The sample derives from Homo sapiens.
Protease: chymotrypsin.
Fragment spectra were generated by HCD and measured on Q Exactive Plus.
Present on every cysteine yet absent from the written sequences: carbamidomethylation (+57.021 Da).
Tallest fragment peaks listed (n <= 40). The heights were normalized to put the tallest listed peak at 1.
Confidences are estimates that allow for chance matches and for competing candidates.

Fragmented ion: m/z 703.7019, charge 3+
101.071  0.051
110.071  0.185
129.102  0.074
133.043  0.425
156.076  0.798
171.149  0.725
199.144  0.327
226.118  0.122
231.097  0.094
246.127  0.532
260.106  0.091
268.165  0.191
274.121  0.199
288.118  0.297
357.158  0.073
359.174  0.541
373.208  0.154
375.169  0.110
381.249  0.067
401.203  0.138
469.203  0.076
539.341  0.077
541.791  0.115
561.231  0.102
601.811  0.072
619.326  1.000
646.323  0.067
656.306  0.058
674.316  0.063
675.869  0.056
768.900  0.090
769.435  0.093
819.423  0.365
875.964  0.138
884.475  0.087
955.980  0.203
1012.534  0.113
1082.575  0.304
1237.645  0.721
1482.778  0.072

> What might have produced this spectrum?
VVCITEGIPQQDMVRVKH 0.99

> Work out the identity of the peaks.
y10++ = 619.326, y1+ = 156.076, a2+ = 171.149, y10+ = 1237.645, b3+ = 359.174, CI-CO internal = 246.127, C(cam) immonium = 133.043, y14++ = 819.423, b2+ = 199.144, TEG internal = 288.118, y16++ = 955.980, CI internal = 274.121, GIP internal = 268.165, H immonium = 110.071, ITEG internal = 401.203, y15++ = 875.964, PQ internal = 226.118, y8+ = 1012.534, CIT internal = 375.169, TE internal = 231.097, VC internal = 260.106, y13++ = 768.900, y7+ = 884.475, y4+ = 539.341, PQQD internal = 469.203, CIT-H2O internal = 357.158, y11++ = 675.869, Q immonium = 101.071

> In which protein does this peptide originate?
Succinate--CoA ligase [ADP/GDP-forming] subunit alpha, mitochondrial (SUCLG1, P53597), residues 140 to 157.

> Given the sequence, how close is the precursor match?
The calculated m/z is 703.7030, so the error is -1.5 ppm.